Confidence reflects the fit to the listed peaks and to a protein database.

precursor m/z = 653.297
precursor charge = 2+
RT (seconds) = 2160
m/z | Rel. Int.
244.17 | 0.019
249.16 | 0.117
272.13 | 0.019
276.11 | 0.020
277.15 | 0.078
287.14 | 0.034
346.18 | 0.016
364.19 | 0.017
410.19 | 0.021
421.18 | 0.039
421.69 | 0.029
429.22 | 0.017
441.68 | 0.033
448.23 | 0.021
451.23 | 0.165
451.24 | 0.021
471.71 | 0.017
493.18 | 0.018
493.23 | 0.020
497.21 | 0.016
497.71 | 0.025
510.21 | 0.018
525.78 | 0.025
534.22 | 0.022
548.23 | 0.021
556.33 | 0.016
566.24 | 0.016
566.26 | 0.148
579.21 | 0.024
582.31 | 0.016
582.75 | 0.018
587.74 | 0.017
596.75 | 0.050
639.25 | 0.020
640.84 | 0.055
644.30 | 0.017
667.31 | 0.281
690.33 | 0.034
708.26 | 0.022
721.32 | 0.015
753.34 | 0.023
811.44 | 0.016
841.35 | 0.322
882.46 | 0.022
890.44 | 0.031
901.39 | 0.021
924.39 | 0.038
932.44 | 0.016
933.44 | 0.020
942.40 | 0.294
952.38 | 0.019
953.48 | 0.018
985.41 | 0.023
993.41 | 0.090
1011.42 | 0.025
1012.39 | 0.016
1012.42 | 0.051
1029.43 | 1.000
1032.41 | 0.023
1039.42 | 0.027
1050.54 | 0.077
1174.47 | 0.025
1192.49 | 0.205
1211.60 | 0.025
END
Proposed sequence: IYSTC(pam)TDFER
Confidence: 99%
Alternative assignments: n/a
Explained intensity: 72%
Cleavages seen: 7 of 9
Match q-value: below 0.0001
Protein match: Auxilin (DNAJC6, O75061)
Precursor neutral mass: 1304.579 Da
Order not shown by the fragments: F8-R10
Peak identities: 249.16 [a2], 277.15 [b2], 287.14 [y2-NH3], 346.18 [b3-H2O], 364.19 [b3], 421.18 [y6^2+], 451.23 [y3], 471.71 [y7^2+], 566.26 [y4], 587.74 [y9-H2O^2+], 596.75 [y9^2+], 667.31 [y5], 841.35 [y6], 924.39 [y7-H2O], 942.40 [y7], 1011.42 [y8-H2O], 1012.39 [y8-NH3], 1029.43 [y8], 1174.47 [y9-H2O], 1192.49 [y9]

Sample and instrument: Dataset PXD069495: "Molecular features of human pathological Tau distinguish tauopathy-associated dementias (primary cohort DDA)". In terms of species, the sample is from Homo sapiens. Sample details: material: cerebral cortex; clinical group: Alzheimer disease; extract: sarkosyl-insoluble fraction. Digestion enzyme: trypsin. The mass spectrometer was timsTOF Pro.